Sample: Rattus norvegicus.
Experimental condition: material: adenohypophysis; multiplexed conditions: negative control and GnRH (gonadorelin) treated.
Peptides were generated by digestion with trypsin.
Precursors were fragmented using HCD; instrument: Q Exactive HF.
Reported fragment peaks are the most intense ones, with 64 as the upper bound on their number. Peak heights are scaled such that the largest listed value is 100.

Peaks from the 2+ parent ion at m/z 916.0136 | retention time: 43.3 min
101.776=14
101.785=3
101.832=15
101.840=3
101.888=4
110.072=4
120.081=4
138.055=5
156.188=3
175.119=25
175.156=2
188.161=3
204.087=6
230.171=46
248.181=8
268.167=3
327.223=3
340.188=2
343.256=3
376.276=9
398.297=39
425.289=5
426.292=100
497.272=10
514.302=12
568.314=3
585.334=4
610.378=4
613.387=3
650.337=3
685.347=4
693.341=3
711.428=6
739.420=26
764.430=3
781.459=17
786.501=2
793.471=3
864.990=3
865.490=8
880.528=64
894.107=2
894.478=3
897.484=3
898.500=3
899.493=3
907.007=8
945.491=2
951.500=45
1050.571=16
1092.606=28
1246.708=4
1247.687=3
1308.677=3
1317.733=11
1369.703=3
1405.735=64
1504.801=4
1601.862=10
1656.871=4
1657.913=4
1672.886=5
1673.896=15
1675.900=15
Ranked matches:
#1 [+229.1629]-PVPSEPDVPVAPLER: 99%
Error: +2.0 ppm
Bond coverage: 10 of 14
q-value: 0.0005
Protein: Nidogen-2 (Nid2, B5DFC9)
Position in protein: 445-459
Peak identities: 175.12 y1; 230.17 cleaved tag; 268.17 PVA internal; 327.22 b1; 340.19 PLE internal; 398.30 a2; 426.29 b2; 497.27 y4-NH3; 514.30 y4; 568.31 y5-NH3; 585.33 y5; 610.38 b4; 711.43 a5; 739.42 b5; 764.43 y7-NH3; 781.46 y7; 880.53 y8; 907.01 p-H2O++; 951.50 b7; 1050.57 b8; 1092.61 y10; 1308.68 y12; 1317.73 b11; 1405.74 y13; 1504.80 y14